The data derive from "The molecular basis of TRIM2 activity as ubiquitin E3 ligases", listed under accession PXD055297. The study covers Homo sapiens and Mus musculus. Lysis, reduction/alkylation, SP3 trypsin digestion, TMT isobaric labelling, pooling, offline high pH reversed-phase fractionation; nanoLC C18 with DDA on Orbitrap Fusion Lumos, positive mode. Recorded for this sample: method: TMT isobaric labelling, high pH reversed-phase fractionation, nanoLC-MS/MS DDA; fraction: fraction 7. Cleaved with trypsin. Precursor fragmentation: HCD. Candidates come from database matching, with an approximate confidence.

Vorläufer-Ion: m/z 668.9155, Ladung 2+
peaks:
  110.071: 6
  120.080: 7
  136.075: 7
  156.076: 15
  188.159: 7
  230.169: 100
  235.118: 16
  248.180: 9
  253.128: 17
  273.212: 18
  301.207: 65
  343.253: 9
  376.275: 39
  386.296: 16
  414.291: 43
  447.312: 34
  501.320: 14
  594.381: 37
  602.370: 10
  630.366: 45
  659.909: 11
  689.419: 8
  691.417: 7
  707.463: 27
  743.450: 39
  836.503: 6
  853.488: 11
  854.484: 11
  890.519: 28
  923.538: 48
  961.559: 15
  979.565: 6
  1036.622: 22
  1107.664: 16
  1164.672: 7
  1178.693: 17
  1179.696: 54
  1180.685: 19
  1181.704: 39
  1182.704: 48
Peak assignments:
m/z 376.275: y1
m/z 447.312: y2
m/z 594.381: y3
m/z 707.463: y4
m/z 836.503: y5
m/z 923.538: y6
m/z 1036.622: y7
m/z 301.207: b1
m/z 414.291: b2
m/z 501.320: b3
m/z 630.366: b4
m/z 743.450: b5
m/z 890.519: b6
m/z 961.559: b7
m/z 273.212: a1
m/z 386.296: a2
m/z 602.370: a4
m/z 659.909: parent-H2O++
m/z 120.080: immonium F
m/z 230.169: tag ion
Candidate sequences: {"(tmt)-AISELFAK(tmt)": 0.99}
Mods: a TMT 6/10/11-plex tag on the N-terminus and a TMT 6/10/11-plex tag on K8 | Chemical formula: C57[13C]8H107N11[15N]2O16 | Calculated mass: 1335.8168 Da | Mass error: -0.3 ppm | Explained intensity: 66% | Bonds covered: 7 of 7 | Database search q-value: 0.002 | Protein match: Nucleolin (Ncl, P09405) | Organism: Mus musculus | Observed mass: 1335.816 Da | Cleavage: one end was not made by the enzyme | Order taken from the database: none